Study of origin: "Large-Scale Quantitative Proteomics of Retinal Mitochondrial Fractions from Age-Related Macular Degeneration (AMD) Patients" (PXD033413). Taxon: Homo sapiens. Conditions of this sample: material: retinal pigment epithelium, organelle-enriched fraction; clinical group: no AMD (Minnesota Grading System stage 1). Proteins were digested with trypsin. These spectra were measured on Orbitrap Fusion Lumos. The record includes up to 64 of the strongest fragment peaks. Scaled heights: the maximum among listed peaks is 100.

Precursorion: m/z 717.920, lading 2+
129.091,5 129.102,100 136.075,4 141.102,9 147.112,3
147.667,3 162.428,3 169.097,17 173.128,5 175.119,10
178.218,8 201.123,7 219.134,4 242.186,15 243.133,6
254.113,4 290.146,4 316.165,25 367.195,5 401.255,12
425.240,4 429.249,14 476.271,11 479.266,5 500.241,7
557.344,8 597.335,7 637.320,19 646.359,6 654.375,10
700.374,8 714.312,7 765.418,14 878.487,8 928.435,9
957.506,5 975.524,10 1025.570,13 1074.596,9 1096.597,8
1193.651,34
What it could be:
#1 LKPAFIKPYGTVT, probability 99%
Modifications: none; Calculated mass: 1433.8282 Da; Bonds covered: 7 of 12; From protein: Trifunctional enzyme subunit beta, mitochondrial (HADHB, P55084); Protein positions: 292-304; Species: Homo sapiens; Observed mass: 1433.825 Da; Specificity: one end was not made by the enzyme; Residues the ladder does not order: L1-K2, P8-T11, V12-T13
Assignments: 136.08 immonium Y | 201.12 y2-H2O+ | 219.13 y2+ | 242.19 b2+ | 316.17 int PAF | 429.25 int PAFI | 557.34 b5+ | 597.34 y11++ | 637.32 y6+ | 765.42 y7+ | 878.49 y8+ | 1025.57 y9+ | 1096.60 y10+ | 1193.65 y11+